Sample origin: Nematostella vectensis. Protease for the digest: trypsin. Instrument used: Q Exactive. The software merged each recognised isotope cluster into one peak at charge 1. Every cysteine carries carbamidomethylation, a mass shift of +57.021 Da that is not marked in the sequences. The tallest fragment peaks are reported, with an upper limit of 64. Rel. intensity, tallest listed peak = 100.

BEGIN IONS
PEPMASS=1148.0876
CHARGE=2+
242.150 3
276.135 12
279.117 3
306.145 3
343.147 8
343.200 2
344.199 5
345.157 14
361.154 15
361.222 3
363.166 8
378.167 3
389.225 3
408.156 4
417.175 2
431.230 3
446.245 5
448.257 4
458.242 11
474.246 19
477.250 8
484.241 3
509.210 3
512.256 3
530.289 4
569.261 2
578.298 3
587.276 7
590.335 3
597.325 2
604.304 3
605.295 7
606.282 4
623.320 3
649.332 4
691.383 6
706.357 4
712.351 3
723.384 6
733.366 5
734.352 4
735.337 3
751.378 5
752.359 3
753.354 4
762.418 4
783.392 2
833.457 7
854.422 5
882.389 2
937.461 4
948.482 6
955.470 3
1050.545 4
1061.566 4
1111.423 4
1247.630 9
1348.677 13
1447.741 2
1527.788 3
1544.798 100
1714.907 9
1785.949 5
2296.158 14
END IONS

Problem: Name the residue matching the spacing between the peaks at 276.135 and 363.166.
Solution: The spacing of 87.031 matches serine (S), whose residue mass is 87.032.

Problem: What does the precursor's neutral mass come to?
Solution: The neutral mass is 2294.161 Da, from (m/z − 1.00728) × 2.

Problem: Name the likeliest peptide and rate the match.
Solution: FQSFAGLPVTGEIDAATIAQMK
Chance of being right: 0.99

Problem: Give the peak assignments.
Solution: 242.150 -> int. AGL, 276.135 -> b_2, 306.145 -> int. SFA, 345.157 -> b_3-18, 363.166 -> b_3, 477.250 -> y_4, 484.241 -> int. PVTGE, 590.335 -> y_5, 597.325 -> int. PVTGEI, 691.383 -> y_6, 723.384 -> a_7, 733.366 -> b_7-18, 734.352 -> b_7-17, 751.378 -> b_7, 762.418 -> y_7, 833.457 -> y_8, 948.482 -> y_9, 1061.566 -> y_10, 1247.630 -> y_12, 1348.677 -> y_13, 1447.741 -> y_14, 1544.798 -> y_15, 1714.907 -> y_17, 1785.949 -> y_18

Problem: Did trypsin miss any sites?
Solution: Zero.

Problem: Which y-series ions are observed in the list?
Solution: y4, y5, y6, y7, y8, y9, y10, y12, y13, y14, y15, y17 and y18.